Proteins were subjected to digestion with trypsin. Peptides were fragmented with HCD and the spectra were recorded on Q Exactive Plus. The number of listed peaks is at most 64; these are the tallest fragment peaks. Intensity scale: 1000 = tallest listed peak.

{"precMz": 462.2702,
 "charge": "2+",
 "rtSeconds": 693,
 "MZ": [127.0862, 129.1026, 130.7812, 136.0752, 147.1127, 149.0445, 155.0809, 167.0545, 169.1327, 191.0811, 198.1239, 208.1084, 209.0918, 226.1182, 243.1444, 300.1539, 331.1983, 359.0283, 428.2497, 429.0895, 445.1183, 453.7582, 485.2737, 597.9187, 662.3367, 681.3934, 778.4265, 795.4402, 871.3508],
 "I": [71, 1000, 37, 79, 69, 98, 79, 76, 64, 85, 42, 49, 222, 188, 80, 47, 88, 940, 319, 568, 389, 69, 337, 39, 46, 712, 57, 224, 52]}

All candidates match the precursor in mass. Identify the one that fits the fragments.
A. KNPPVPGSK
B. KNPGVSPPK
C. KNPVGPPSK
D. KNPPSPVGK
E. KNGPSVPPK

Choose C, KNPVGPPSK.

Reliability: 0.99
Fragment matches: 129.1026 = y1-H2O, 147.1127 = y1, 226.1182 = b2-NH3, 243.1444 = b2, 331.1983 = y3, 428.2497 = y4, 453.7582 = parent-NH3(2+), 485.2737 = y5, 681.3934 = y7, 795.4402 = y8